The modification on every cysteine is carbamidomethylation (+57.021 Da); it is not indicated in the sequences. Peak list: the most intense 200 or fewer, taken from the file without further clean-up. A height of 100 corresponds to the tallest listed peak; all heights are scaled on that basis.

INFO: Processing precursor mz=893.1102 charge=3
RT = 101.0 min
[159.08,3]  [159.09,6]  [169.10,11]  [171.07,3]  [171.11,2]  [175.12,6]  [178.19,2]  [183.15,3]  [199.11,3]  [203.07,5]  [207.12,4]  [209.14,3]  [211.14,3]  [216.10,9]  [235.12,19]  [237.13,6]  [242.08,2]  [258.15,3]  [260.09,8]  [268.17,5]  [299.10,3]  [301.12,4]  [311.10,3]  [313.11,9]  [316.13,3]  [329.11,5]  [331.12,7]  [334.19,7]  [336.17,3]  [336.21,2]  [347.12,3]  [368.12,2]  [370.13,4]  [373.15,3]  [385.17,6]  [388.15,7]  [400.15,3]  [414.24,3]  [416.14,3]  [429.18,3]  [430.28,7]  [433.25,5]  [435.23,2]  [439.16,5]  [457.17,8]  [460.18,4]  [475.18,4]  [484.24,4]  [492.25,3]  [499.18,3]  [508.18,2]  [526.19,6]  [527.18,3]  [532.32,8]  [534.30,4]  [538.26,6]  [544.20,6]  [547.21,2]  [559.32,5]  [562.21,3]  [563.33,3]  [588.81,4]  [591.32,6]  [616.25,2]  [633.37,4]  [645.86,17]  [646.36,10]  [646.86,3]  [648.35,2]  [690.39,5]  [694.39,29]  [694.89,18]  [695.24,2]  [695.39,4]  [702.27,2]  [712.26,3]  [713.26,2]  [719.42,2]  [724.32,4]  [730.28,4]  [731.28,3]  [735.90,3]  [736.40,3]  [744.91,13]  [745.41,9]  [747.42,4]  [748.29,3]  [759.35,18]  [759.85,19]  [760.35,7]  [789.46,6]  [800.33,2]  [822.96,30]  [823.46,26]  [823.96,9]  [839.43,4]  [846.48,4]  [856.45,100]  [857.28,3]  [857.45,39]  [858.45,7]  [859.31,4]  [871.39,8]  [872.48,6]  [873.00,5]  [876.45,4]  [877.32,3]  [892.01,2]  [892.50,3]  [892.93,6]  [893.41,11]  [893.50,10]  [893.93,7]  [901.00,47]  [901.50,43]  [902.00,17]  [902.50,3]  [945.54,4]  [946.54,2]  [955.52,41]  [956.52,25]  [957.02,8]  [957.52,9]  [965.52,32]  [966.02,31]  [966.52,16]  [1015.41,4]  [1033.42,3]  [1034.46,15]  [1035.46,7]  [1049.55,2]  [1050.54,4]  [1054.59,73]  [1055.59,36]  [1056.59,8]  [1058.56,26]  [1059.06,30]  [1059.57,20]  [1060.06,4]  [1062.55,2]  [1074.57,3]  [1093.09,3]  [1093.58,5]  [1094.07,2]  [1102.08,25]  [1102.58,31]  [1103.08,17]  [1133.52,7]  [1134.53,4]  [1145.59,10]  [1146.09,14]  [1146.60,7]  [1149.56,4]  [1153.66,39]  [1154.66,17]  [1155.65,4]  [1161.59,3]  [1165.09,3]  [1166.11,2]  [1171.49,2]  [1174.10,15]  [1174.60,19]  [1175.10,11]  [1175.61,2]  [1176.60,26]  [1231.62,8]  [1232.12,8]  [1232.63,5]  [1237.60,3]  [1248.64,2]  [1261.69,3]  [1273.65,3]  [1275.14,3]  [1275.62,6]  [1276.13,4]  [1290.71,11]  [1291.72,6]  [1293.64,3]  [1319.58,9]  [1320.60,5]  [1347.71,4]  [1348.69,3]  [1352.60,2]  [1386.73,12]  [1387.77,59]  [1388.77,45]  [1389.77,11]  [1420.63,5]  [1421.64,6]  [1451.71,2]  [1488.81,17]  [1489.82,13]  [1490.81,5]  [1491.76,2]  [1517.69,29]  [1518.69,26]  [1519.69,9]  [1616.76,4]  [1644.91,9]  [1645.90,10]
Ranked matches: {"GASDGSSWEGVGVTPHVVVPAEEALAR": "99%"}
Explained intensity: 74%
Backbone bonds with an ion: 20 of 26
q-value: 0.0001
Protein: Retinol-binding protein 3 (RBP3, P10745)
Protein positions: 1199-1225
Neutral mass: 2676.309 Da
Assignments: 175.12 -> y1; 430.28 -> y4; 559.32 -> y5; 856.45 -> y8; 955.52 -> y9; 1054.59 -> y10; 1153.66 -> y11; 1290.71 -> y12; 645.86 -> y12²⁺; 1387.77 -> y13; 694.39 -> y13²⁺; 1488.81 -> y14; 744.91 -> y14²⁺; 1644.91 -> y16; 822.96 -> y16²⁺; 872.48 -> y17²⁺; 901.00 -> y18²⁺; 965.52 -> y19²⁺; 1058.56 -> y20²⁺; 1102.08 -> y21²⁺; 1145.59 -> y22²⁺; 1174.10 -> y23²⁺; 1231.62 -> y24²⁺; 1275.14 -> y25²⁺; 216.10 -> b3; 331.12 -> b4; 388.15 -> b5; 475.18 -> b6; 562.21 -> b7; 748.29 -> b8; 1033.42 -> b11; 839.43 -> y8-NH3; 735.90 -> y14-H2O²⁺; 736.40 -> y14-NH3²⁺; 1049.55 -> y20-H2O²⁺; 1165.09 -> y23-H2O²⁺; 313.11 -> b4-H2O; 370.13 -> b5-H2O; 457.17 -> b6-H2O; 544.20 -> b7-H2O; 730.28 -> b8-H2O; 859.31 -> b9-H2O; 1015.41 -> b11-H2O; 159.08 -> internal AS; 169.10 -> internal PA; 171.11 -> internal TP-CO; 199.11 -> internal TP; 203.07 -> internal SD; 207.12 -> internal PH-CO; 209.14 -> internal HV-CO; 235.12 -> internal PH; 237.13 -> internal HV; 242.08 -> internal SDG-H2O; 258.15 -> internal GVT; 260.09 -> internal SDG; 268.17 -> internal VPA; 316.13 -> internal WE; 334.19 -> internal PHV; 336.17 -> internal TPH; 336.21 -> internal HVV; 347.12 -> internal SDGS; 373.15 -> internal WEG; 433.25 -> internal PHVV; 435.23 -> internal VTPH; 460.18 -> internal SWEG; 532.32 -> internal PHVVV; 159.09 -> immonium W; 646.36 -> y12²⁺ M+1; 646.86 -> y12²⁺ M+2; 694.89 -> y13²⁺ M+1; 695.39 -> y13²⁺ M+2; 731.28 -> b8-H2O M+1; 745.41 -> y14²⁺ M+1; 823.46 -> y16²⁺ M+1; 823.96 -> y16²⁺ M+2; 857.45 -> y8 M+1; 858.45 -> y8 M+2; 901.50 -> y18²⁺ M+1; 902.00 -> y18²⁺ M+2; 902.50 -> y18²⁺ M+3; 956.52 -> y9 M+1; 957.52 -> y9 M+2; 966.02 -> y19²⁺ M+1; 966.52 -> y19²⁺ M+2; 1055.59 -> y10 M+1; 1056.59 -> y10 M+2; 1059.06 -> y20²⁺ M+1; 1059.57 -> y20²⁺ M+2; 1060.06 -> y20²⁺ M+3; 1102.58 -> y21²⁺ M+1; 1103.08 -> y21²⁺ M+2; 1146.09 -> y22²⁺ M+1; 1146.60 -> y22²⁺ M+2; 1154.66 -> y11 M+1; 1155.65 -> y11 M+2; 1174.60 -> y23²⁺ M+1; 1175.10 -> y23²⁺ M+2; 1232.12 -> y24²⁺ M+1; 1232.63 -> y24²⁺ M+2; 1291.72 -> y12 M+1; 1388.77 -> y13 M+1; 1389.77 -> y13 M+2; 1489.82 -> y14 M+1; 1490.81 -> y14 M+2; 1645.90 -> y16 M+1

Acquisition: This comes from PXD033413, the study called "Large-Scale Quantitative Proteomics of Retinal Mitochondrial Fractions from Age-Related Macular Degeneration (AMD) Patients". The biological material was derived from Homo sapiens. Experimental condition: material: retinal pigment epithelium, organelle-enriched fraction; clinical group: early AMD (Minnesota Grading System stage 2). The peptides come from proteins digested with trypsin. Instrument | Orbitrap Fusion Lumos.